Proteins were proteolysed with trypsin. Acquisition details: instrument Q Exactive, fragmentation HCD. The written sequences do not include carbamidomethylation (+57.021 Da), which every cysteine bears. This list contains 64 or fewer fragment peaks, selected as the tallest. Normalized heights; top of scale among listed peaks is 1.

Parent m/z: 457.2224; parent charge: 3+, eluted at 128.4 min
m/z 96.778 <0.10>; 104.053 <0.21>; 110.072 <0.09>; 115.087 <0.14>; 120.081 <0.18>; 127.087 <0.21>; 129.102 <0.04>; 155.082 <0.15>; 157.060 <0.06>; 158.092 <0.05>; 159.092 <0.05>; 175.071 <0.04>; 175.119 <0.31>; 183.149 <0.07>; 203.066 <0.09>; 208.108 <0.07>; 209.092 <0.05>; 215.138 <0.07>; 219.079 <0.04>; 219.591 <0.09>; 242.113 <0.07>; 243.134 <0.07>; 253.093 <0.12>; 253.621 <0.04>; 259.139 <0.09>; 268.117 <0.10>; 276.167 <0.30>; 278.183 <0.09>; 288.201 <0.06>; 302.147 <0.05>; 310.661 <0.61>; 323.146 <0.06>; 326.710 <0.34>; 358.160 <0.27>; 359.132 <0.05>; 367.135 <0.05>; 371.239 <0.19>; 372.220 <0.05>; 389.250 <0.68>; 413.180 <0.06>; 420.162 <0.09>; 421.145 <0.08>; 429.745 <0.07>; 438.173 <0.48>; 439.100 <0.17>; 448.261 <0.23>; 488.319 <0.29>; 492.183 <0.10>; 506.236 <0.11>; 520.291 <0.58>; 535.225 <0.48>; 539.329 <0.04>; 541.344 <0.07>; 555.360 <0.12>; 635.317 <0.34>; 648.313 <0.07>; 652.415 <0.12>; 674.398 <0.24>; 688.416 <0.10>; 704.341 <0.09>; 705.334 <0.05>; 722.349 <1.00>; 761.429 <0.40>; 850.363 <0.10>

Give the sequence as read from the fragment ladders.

Precursor (3+) at m/z 457.2224: neutral mass 1368.645 Da.

y series from the C-terminal end, starting value H2O + H+ (19.018):
y1 175.119: +156.101 = R
y2 276.167: +101.048 = T
y3 389.250: +113.083 = L/I
y4 520.291: +131.041 = M
y5 635.317: +115.026 = D
y6 722.349: +87.032 = S
Gap between the last y ion and the whole peptide (MH+): 647.30 = an open gap

b ladder as read from the N-terminus, with a proton (1.007) as the base:
b ion 323.146: +322.139 = an open gap
b ion 438.173: +115.027 = D
b ion 535.225: +97.052 = P
b ion 648.313: +113.088 = L/I
b ion 850.363: +202.050 = a mass that would fit D + S

Partial sequence: [322.139 Da]DPLSDMLTR. L stands for leucine or isoleucine, which have the same mass.

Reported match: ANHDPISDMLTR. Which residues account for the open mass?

Gap 322.139 -> ANH (322.139)
The peptide's calculated mass is 1368.646 Da.

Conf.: firm
What each peak is: {"y(6)": 722.349, "y(3)": 389.250, "y(4)": 520.291, "b(5)": 535.225, "b(4)": 438.173, "y(5)": 635.317, "y(1)": 175.119, "y(2)": 276.167, "Imm-M": 104.053, "y(3)-H2O": 371.239, "HD internal": 253.093, "b(5)++": 268.117, "b(8)": 850.363, "y(6)-H2O": 704.341, "b(4)++": 219.591, "y(2)-NH3": 259.139, "b(4)-H2O": 420.162, "Imm-H": 110.072, "SD internal": 203.066, "b(4)-NH3": 421.145, "b(6)": 648.313, "LT internal": 215.138, "b(3)": 323.146, "a(2)": 158.092, "y(3)-NH3": 372.220, "NHD internal": 367.135, "SD-CO internal": 175.071}